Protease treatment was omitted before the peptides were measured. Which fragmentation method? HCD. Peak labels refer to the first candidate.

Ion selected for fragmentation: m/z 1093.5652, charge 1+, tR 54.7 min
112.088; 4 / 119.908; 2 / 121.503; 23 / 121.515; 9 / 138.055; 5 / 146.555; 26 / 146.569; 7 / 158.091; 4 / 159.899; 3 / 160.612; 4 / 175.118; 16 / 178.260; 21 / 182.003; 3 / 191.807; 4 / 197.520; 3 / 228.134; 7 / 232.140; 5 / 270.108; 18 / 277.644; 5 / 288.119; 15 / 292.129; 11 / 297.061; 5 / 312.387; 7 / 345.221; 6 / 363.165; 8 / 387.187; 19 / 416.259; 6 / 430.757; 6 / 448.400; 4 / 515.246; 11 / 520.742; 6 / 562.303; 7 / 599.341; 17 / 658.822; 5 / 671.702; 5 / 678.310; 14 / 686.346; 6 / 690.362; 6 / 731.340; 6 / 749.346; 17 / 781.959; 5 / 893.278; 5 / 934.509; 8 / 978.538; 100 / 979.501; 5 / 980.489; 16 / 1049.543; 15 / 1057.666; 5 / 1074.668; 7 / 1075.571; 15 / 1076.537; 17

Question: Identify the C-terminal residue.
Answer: R (arginine).

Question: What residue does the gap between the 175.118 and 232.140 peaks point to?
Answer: Between the peaks lies a gap of 57.022, matching glycine (G), for which the residue mass is 57.021.

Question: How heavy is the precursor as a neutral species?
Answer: Using (m/z − 1.00728) × 1, the mass is 1092.558 Da.

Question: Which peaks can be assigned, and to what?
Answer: 175.118 y1, 232.140 y2, 345.221 y3, 416.259 y4, 978.538 y9, 288.119 b3, 387.187 b4, 515.246 b5, 678.310 b6, 749.346 b7, 562.303 y5-NH3, 690.362 y6-NH3, 731.340 b7-H2O, 1076.537 parent-NH3, 228.134 internal-VQ, 292.129 internal-QY, 363.165 internal-QYA, 112.088 imm R-NH3

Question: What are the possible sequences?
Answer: DTAVQYAIGR
Estimated confidence: 99%

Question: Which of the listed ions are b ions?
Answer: b3, b4, b5, b6 and b7.

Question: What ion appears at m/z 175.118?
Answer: Ion: y1. m/z: 175.118. Corresponds to the last residue (R), charge 1+.

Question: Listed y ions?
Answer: y1, y2, y3, y4 and y9.